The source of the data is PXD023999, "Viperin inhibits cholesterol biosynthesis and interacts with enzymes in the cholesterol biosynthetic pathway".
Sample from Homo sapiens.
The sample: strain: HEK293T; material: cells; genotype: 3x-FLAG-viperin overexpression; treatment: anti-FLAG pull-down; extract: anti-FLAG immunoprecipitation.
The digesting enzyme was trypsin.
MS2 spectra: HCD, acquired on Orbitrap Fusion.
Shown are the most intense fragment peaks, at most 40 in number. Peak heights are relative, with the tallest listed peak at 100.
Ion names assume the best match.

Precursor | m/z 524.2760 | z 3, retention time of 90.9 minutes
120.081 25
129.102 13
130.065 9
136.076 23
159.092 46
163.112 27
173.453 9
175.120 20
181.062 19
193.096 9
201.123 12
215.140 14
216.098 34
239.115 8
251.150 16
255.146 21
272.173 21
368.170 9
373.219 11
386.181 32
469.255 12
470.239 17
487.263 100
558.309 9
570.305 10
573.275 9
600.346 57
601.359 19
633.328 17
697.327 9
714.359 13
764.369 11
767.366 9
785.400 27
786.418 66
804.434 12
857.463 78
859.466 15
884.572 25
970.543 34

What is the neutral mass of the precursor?
From (m/z − 1.00728) × 3 we get 1569.806 Da.

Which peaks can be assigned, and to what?
120.081: F immonium
159.092: W immonium
175.120: y1
216.098: b2
239.115: internal TH
251.150: internal HL
255.146: y2-NH3
272.173: y2
368.170: internal FTH-H2O
373.219: y3
386.181: internal FTH
469.255: y4-H2O
470.239: y4-NH3
487.263: y4
600.346: y5
697.327: b6-NH3
714.359: b6
785.400: b7
786.418: y6
857.463: y7
970.543: y8

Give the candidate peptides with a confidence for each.
SQFTHLAWINTPR
Conf.: very strong

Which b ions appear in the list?
b2, b6 and b7.

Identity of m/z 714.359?
Ion: b6. m/z: 714.359. Corresponds to the first 6 residues (SQFTHL), charge 1+.